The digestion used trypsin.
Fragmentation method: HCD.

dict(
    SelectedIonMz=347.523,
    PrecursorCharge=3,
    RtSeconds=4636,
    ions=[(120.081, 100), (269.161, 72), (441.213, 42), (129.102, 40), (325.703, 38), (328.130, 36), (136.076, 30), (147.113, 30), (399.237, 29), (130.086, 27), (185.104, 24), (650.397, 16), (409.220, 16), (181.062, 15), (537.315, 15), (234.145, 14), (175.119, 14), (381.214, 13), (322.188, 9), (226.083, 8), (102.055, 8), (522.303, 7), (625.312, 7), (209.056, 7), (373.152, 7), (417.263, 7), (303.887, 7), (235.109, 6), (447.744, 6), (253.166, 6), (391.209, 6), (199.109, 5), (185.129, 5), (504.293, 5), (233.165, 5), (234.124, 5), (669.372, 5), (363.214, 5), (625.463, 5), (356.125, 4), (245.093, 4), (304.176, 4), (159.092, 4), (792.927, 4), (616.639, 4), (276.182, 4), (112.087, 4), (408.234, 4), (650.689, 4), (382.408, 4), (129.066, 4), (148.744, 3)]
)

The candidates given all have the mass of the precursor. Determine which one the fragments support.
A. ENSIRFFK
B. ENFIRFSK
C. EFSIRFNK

The peptide is ENFIRFSK (B).

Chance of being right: 99%
Peak identities:
102.06 a1
112.09 imm. R-NH3
120.08 imm. F
129.10 y1-H2O
130.09 y1-NH3
147.11 y1
226.08 b2-H2O
234.15 y2
235.11 internal FS
269.16 y4^2+
276.18 internal RF-CO
304.18 internal RF
325.70 y5^2+
373.15 b3-H2O
381.21 y3
391.21 internal RFS
399.24 y6^2+
417.26 internal FIR
447.74 y7-NH3^2+
504.29 internal IRFS
537.32 y4
650.40 y5